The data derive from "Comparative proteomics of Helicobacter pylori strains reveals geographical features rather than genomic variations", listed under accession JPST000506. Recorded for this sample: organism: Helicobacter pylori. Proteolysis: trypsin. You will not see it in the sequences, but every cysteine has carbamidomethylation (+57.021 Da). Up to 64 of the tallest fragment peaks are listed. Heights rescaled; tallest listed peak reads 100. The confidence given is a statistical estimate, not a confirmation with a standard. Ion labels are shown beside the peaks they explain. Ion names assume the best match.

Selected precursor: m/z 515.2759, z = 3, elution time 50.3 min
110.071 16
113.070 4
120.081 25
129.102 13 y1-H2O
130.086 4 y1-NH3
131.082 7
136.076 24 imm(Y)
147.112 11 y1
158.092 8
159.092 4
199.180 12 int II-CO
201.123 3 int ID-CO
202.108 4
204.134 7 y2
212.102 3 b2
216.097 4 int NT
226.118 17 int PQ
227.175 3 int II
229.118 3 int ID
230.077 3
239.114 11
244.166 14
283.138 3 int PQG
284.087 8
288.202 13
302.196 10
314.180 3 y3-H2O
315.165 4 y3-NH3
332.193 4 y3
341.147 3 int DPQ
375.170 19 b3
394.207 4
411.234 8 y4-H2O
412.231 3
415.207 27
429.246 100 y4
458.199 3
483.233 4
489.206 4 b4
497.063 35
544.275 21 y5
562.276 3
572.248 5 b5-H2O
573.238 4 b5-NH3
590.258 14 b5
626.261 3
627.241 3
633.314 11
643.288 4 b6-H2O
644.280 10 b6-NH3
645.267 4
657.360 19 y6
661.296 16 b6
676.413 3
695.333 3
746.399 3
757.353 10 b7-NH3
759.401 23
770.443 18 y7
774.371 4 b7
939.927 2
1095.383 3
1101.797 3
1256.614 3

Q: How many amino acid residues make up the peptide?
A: 14 residues.

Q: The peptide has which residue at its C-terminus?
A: That is lysine (K).

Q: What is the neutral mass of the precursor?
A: 1542.806 Da; that is (m/z − 1.00728) times 3.

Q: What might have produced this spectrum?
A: NPYNTAIIIDPQGK
How sure: 99%
Could also be: nothing close

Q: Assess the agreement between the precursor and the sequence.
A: The mass error is +1.1 ppm, as the calculated m/z is 515.2753.

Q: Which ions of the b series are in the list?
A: b2, b3, b4, b5, b6 and b7.